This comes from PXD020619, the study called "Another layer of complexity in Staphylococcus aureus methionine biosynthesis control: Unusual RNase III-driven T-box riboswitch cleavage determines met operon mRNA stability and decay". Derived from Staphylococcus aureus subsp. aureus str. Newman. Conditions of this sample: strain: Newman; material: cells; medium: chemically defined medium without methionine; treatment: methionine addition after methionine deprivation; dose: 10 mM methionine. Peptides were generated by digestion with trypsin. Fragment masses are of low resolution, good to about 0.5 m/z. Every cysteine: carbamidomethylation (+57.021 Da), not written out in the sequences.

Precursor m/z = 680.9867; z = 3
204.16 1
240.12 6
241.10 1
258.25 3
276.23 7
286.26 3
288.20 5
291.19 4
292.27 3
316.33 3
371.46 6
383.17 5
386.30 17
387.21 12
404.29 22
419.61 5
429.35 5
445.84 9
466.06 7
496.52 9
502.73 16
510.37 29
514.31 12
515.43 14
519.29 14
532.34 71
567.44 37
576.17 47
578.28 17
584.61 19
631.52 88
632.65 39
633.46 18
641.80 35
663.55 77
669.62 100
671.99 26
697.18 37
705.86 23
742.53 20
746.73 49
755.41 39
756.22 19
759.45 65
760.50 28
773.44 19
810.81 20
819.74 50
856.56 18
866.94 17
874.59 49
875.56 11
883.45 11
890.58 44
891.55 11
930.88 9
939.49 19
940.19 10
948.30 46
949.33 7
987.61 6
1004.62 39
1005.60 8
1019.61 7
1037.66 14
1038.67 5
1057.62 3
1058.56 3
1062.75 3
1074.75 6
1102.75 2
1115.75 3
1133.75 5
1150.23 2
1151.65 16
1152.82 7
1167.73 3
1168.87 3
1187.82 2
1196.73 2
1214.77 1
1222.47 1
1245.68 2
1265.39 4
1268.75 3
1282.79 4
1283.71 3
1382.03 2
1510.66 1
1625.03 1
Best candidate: YQHTTAATYNMQVQQEK - 0.99
Modifications: none | Elemental formula: C87H133N25O30S | Calculated mass: 2039.9371 Da | Precursor error: +0.6 ppm | Matched intensity: 68% | Cleavages seen: 11 of 16 | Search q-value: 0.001 | Protein: Oligopeptidase F (pepF, A0A0H3KGB8) | Observed mass: 2039.938 Da
Peak labels: 276.23 (y2); 404.29 (y3); 532.34 (y4); 631.52 (y5); 759.45 (y6); 890.58 (y7); 445.84 (y7²⁺); 1004.62 (y8); 502.73 (y8²⁺); 1167.73 (y9); 584.61 (y9²⁺); 1268.75 (y10); 429.35 (b3); 773.44 (b7); 874.59 (b8); 1037.66 (b9); 519.29 (b9²⁺); 1151.65 (b10); 1282.79 (b11); 641.80 (b11²⁺); 755.41 (b13²⁺); 819.74 (b14²⁺); 883.45 (b15²⁺); 948.30 (b16²⁺); 258.25 (y2-H2O); 386.30 (y3-H2O); 514.31 (y4-H2O); 515.43 (y4-NH3); 742.53 (y6-NH3); 987.61 (y8-NH3); 856.56 (b8-H2O); 1019.61 (b9-H2O); 510.37 (b9-H2O²⁺); 1133.75 (b10-H2O); 567.44 (b10-H2O²⁺); 746.73 (b13-H2O²⁺); 697.18 (b12-H2O²⁺ or y12-H2O²⁺); 705.86 (b12²⁺ or y12²⁺); 632.65 (y5 13C); 760.50 (y6 13C); 891.55 (y7 13C); 1005.60 (y8 13C); 1038.67 (b9 13C); 1152.82 (b10 13C); 1168.87 (y9 13C); 1283.71 (b11 13C)